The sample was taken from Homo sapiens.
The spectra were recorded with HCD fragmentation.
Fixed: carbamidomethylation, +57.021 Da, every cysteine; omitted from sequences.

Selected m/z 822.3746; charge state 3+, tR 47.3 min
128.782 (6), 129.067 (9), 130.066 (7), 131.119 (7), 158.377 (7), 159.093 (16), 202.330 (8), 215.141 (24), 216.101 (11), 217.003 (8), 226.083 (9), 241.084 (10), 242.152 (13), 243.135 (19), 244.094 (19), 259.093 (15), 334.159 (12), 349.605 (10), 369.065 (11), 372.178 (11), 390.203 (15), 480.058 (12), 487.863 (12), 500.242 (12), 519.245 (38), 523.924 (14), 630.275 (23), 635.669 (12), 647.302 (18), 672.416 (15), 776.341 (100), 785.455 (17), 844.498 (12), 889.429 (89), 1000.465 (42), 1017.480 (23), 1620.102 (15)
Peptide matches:
  IEEEEFWENELQIEQENEK - 90%
Modified residues: none
Chemical formula: C107H157N25O42
Monoisotopic mass: 2464.0918 Da
Mass error: +4.1 ppm
Bond coverage: 8 of 18
Protein: Ras association domain-containing protein 8 (RASSF8, Q8NHQ8)
Protein positions: 220-238
Organism: Homo sapiens
Order taken from the database: I1-E2, E4-L11, N17-K19
Matched peaks: 390.203: y3, 519.245: y4, 647.302: y5, 776.341: y6, 889.429: y7, 1017.480: y8, 243.135: b2, 372.178: b3, 130.066: y2-NH3++, 630.275: y5-NH3, 1000.465: y8-NH3, 500.242: y8-H2O++, 215.141: a2, 216.101: internal EN-CO, 226.083: internal EN-H2O, 241.084: internal EE-H2O, 242.152: internal LQ, 244.094: internal EN, 259.093: internal EE, 334.159: internal FW, 159.093: imm(W)